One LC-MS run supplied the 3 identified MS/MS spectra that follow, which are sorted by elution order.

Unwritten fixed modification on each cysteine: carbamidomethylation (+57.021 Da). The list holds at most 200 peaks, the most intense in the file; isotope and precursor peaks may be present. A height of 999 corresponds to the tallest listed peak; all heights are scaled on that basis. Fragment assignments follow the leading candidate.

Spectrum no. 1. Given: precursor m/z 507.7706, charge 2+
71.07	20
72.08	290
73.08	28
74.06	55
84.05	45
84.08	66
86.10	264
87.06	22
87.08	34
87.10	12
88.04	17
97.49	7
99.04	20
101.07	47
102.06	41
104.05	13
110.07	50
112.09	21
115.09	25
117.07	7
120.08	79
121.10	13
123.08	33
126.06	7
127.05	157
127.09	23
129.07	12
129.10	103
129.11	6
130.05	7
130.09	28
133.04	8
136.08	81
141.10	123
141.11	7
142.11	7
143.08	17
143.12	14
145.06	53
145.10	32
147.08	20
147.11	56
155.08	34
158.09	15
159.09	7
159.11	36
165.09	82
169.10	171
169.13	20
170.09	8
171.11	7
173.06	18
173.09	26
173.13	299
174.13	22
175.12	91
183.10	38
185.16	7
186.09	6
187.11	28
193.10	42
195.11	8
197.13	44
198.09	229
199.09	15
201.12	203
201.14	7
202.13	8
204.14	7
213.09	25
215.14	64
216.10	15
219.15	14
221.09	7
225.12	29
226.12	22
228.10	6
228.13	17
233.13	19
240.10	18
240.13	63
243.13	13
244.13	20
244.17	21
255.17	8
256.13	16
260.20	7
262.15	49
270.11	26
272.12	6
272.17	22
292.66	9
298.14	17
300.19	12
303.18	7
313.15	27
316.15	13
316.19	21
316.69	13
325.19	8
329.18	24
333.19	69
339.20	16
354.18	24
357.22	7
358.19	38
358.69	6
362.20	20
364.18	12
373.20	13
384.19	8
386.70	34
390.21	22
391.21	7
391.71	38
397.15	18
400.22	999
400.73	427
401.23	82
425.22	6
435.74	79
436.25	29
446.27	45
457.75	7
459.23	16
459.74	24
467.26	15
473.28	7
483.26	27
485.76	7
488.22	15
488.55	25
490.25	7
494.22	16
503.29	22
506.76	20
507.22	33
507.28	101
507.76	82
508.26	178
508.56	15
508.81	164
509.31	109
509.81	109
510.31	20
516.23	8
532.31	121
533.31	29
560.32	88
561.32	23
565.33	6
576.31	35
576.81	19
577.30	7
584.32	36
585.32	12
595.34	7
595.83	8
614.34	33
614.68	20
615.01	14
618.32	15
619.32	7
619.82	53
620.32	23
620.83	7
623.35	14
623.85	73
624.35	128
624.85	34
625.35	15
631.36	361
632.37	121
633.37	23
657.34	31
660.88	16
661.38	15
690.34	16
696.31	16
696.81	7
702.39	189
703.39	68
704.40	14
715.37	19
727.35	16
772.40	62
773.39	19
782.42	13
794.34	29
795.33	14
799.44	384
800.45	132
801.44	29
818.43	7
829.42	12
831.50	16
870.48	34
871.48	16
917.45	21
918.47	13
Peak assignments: 175.12 = y1, 262.15 = y2, 333.19 = y3, 446.27 = y4, 560.32 = y5, 702.39 = y7, 799.44 = y8, 400.22 = y8²⁺, 870.48 = y9, 435.74 = y9²⁺, 145.06 = b1, 216.10 = b2, 313.15 = b3, 384.19 = b4, 158.09 = y1-NH3, 782.42 = y8-NH3, 391.71 = y8-NH3²⁺, 198.09 = b2-H2O, 117.07 = a1, 115.09 = int AA-CO, 141.10 = int AP-CO, 143.08 = int AA, 169.10 = int AP, 186.09 = int AN, 228.13 = int NL, 240.13 = int APA, 354.18 = int PAAN, 467.26 = int PAANL, 74.06 = imm T, 86.10 = imm L/I, 87.06 = imm N, 112.09 = imm R-NH3, 129.11 = imm R, 87.10 = imm L/I+i, 142.11 = int AP-CO+i, 199.09 = b2-H2O+i, 400.73 = y8²⁺+i, 401.23 = y8²⁺+2i, 436.25 = y9²⁺+i, 561.32 = y5+i, 703.39 = y7+i, 704.40 = y7+2i, 800.45 = y8+i, 801.44 = y8+2i, 871.48 = y9+i
Candidate: (carb)-TAPAANLASR
Certainty: 99%

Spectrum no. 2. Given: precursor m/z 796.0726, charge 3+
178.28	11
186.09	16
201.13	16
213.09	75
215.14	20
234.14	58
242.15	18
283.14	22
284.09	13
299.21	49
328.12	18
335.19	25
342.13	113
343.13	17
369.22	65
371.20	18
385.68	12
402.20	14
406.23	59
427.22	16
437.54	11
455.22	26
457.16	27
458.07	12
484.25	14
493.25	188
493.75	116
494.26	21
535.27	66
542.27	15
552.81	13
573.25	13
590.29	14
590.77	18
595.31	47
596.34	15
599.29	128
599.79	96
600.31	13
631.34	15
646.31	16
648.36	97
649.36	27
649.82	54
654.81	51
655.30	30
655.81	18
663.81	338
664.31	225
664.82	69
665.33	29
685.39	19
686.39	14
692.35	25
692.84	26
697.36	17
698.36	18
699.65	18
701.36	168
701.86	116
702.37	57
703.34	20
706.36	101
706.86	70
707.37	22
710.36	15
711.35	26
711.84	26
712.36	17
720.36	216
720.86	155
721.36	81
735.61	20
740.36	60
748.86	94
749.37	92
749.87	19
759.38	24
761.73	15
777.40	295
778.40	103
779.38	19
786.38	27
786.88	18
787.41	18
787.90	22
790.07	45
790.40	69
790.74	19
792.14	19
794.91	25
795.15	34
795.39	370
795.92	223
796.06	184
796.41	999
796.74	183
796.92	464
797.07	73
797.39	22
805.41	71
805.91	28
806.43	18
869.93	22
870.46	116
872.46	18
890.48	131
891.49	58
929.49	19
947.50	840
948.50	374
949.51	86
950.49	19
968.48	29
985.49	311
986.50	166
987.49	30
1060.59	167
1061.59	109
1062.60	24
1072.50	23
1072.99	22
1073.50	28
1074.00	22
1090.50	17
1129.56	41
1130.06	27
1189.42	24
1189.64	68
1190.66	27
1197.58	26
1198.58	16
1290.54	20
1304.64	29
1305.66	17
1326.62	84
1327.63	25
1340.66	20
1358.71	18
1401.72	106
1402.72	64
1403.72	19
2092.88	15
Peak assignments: 234.14 = y2, 335.19 = y3, 406.23 = y4, 535.27 = y5, 648.36 = y6, 777.40 = y7, 890.48 = y8, 947.50 = y9, 1060.59 = y10, 1189.64 = y11, 595.31 = y11²⁺, 1304.64 = y12, 1401.72 = y13, 701.36 = y13²⁺, 1129.56 = y21²⁺, 299.21 = b3, 685.39 = b6, 870.46 = b8, 985.49 = b9, 493.25 = b9²⁺, 1197.58 = b11, 599.29 = b11²⁺, 1326.62 = b12, 663.81 = b12²⁺, 720.36 = b13²⁺, 748.86 = b14²⁺, 805.41 = b15²⁺, 869.93 = b16²⁺, 872.46 = y8-H2O, 929.49 = y9-H2O, 692.35 = y13-H2O²⁺, 692.84 = y13-NH3²⁺, 427.22 = b8-NH3²⁺, 968.48 = b9-NH3, 484.25 = b9-H2O²⁺, 590.29 = b11-H2O²⁺, 590.77 = b11-NH3²⁺, 654.81 = b12-H2O²⁺, 655.30 = b12-NH3²⁺, 711.35 = b13-H2O²⁺, 790.07 = parent-H2O³⁺, 186.09 = int GQ, 213.09 = int DP, 328.12 = int DPD, 342.13 = int PDE, 455.22 = int PDEI, 457.16 = int DPDE, 343.13 = int PDE+i, 493.75 = b9²⁺+i, 599.79 = b11²⁺+i, 649.36 = y6+i, 655.81 = b12-NH3²⁺+i, 664.31 = b12²⁺+i, 664.82 = b12²⁺+2i, 686.39 = b6+i, 701.86 = y13²⁺+i, 702.37 = y13²⁺+2i, 720.86 = b13²⁺+i, 721.36 = b13²⁺+2i, 749.37 = b14²⁺+i, 749.87 = b14²⁺+2i, 778.40 = y7+i, 790.40 = parent-H2O³⁺+i, 790.74 = parent-H2O³⁺+2i, 805.91 = b15²⁺+i, 891.49 = y8+i, 948.50 = y9+i, 949.51 = y9+2i, 986.50 = b9+i, 987.49 = b9+2i, 1061.59 = y10+i, 1062.60 = y10+2i, 1130.06 = y21²⁺+i, 1190.66 = y11+i, 1198.58 = b11+i, 1327.63 = b12+i, 1402.72 = y13+i, 1403.72 = y13+2i
Candidate: KAVKEEGQDPDEIGIELEATSK
Certainty: 99%

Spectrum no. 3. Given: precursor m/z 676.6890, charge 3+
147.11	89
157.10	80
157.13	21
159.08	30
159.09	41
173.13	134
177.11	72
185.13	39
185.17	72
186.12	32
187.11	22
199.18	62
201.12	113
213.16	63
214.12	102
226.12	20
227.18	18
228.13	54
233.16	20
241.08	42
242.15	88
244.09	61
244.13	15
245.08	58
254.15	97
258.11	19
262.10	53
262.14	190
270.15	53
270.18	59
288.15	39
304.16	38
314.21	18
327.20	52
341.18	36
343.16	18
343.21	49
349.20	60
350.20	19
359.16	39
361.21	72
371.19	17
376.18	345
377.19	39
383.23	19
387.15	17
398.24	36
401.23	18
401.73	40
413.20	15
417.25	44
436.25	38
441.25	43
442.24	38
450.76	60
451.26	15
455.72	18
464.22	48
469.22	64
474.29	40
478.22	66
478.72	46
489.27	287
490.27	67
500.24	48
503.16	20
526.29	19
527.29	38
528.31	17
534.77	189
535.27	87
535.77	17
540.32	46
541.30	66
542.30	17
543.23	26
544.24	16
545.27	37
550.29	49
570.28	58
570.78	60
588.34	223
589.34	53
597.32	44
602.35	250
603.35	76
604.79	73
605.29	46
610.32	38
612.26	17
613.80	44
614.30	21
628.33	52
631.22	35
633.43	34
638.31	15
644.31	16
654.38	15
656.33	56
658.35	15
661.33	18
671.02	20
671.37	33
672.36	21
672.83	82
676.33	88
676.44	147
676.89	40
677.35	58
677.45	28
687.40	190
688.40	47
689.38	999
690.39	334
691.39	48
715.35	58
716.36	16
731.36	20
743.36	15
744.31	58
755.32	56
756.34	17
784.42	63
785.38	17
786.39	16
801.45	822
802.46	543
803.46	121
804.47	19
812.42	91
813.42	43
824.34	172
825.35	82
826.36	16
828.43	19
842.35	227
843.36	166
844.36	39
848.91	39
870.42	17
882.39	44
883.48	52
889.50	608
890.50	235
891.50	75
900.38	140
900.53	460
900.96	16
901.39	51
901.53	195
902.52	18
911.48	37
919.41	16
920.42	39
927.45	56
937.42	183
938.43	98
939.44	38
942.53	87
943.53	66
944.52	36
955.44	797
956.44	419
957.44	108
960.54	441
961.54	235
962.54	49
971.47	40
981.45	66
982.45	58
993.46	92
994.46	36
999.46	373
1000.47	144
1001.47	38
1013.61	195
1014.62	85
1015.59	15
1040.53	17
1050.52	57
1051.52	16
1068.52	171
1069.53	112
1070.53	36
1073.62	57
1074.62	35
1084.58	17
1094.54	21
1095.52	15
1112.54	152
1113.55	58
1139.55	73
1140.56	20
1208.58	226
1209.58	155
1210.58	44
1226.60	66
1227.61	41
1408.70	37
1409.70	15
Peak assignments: 147.11 = y1, 262.14 = y2, 376.18 = y3, 489.27 = y4, 602.35 = y5, 689.38 = y6, 401.73 = y7²⁺, 889.50 = y8, 960.54 = y9, 1073.62 = y10, 241.08 = b2, 755.32 = b7, 842.35 = b8, 955.44 = b9, 478.22 = b9²⁺, 1068.52 = b10, 534.77 = b10²⁺, 1139.55 = b11, 570.28 = b11²⁺, 1226.60 = b12, 613.80 = b12²⁺, 244.13 = y2-H2O, 359.16 = y3-NH3, 671.37 = y6-H2O, 672.36 = y6-NH3, 436.25 = y8-H2O²⁺, 942.53 = y9-H2O, 528.31 = y10-H2O²⁺, 824.34 = b8-H2O, 937.42 = b9-H2O, 469.22 = b9-H2O²⁺, 1050.52 = b10-H2O, 1208.58 = b12-H2O, 604.79 = b12-H2O²⁺, 661.33 = b13-H2O²⁺, 1408.70 = b14-H2O, 927.45 = a9, 1040.53 = a10, 671.02 = parent-NH3³⁺, 157.13 = int LA-CO, 159.08 = int AS, 173.13 = int SL-CO, 185.13 = int LA, 199.18 = int LL-CO, 201.12 = int SL, 227.18 = int LL, 228.13 = int LN, 270.15 = int SIS-H2O, 288.15 = int SIS, 314.21 = int SLL, 341.18 = int KPD, 343.16 = int LND, 413.20 = int PDSL, 526.29 = int PDSLL, 597.32 = int PDSLLA, 377.19 = y3+i, 478.72 = b9²⁺+i, 490.27 = y4+i, 535.27 = b10²⁺+i, 535.77 = b10²⁺+2i, 570.78 = b11²⁺+i, 603.35 = y5+i, 605.29 = b12-H2O²⁺+i, 614.30 = b12²⁺+i, 690.39 = y6+i, 691.39 = y6+2i, 825.35 = b8-H2O+i, 843.36 = b8+i, 844.36 = b8+2i, 890.50 = y8+i, 891.50 = y8+2i, 938.43 = b9-H2O+i, 943.53 = y9-H2O+i, 956.44 = b9+i, 957.44 = b9+2i, 961.54 = y9+i, 962.54 = y9+2i, 1051.52 = b10-H2O+i, 1069.53 = b10+i, 1070.53 = b10+2i, 1074.62 = y10+i, 1140.56 = b11+i, 1209.58 = b12-H2O+i, 1210.58 = b12-H2O+2i, 1409.70 = b14-H2O+i
Candidate: (pyro)-QESSKPDSLLASISLLNDK
Certainty: 99%

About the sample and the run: Species of origin: Homo sapiens. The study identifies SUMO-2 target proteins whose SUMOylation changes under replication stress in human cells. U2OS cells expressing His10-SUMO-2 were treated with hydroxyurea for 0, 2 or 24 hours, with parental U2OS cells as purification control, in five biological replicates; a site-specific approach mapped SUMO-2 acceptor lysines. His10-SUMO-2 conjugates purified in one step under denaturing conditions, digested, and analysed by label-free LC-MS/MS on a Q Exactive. The sample: strain: U2OS; treatment: untreated; time: 0 h; extract: His10-SUMO-2 conjugate purification (denaturing). Proteins were subjected to digestion with trypsin. How were the ions fragmented? By HCD.